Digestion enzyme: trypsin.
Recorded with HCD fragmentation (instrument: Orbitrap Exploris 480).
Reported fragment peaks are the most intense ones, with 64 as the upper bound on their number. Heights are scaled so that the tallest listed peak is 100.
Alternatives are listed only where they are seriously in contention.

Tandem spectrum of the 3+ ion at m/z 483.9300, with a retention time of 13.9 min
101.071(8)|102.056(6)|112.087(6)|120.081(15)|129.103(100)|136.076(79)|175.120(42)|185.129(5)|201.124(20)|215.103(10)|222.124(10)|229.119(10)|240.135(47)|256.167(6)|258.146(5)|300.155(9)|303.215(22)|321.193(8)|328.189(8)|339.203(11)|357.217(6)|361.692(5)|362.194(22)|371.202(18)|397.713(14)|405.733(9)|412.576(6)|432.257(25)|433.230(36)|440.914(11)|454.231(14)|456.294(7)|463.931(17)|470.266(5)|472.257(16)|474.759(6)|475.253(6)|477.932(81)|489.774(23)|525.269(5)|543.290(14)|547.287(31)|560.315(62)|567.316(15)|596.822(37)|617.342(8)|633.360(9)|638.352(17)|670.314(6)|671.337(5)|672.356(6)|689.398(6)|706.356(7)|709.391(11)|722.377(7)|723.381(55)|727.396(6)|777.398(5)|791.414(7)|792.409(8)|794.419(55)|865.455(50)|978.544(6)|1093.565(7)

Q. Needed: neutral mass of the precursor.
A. 1448.768 Da, from (m/z − 1.00728) × 3.

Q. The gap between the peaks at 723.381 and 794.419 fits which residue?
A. The separation is 71.038, consistent with alanine (A) at residue mass 71.037.

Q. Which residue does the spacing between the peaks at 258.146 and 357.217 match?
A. The separation is 99.071, consistent with valine (V) at residue mass 99.068.

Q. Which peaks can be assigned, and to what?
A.
m/z 136.08: Y immonium
m/z 560.32: y4
m/z 723.38: y5
m/z 794.42: y6
m/z 865.46: y7
m/z 240.14: b2-18
m/z 175.12: y1
m/z 596.82: y10(2+)
m/z 433.23: y7(2+)
m/z 547.29: y9(2+)
m/z 432.26: y3
m/z 489.77: y8(2+)
m/z 362.19: y5(2+)
m/z 303.22: y2
m/z 201.12: internal DI-28
m/z 638.35: b6-18
m/z 567.32: b5-18
m/z 543.29: y4-17
m/z 397.71: y6(2+)
m/z 454.23: b4-18
m/z 709.39: b7-18
m/z 339.20: b3-18
m/z 440.91: y11(3+)
m/z 229.12: internal DI
m/z 215.10: internal VD
m/z 300.16: internal DIA
m/z 328.19: internal VDI
m/z 101.07: Q immonium
m/z 706.36: y5-17
m/z 1093.57: y9
m/z 978.54: y8
m/z 102.06: a1
m/z 727.40: b7
m/z 357.22: b3
m/z 112.09: R-17 immonium
m/z 256.17: internal IAA
m/z 258.15: b2
m/z 185.13: internal IA
m/z 777.40: y6-17

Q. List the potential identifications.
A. EKVDIAAYQEKR
ID confidence: 0.99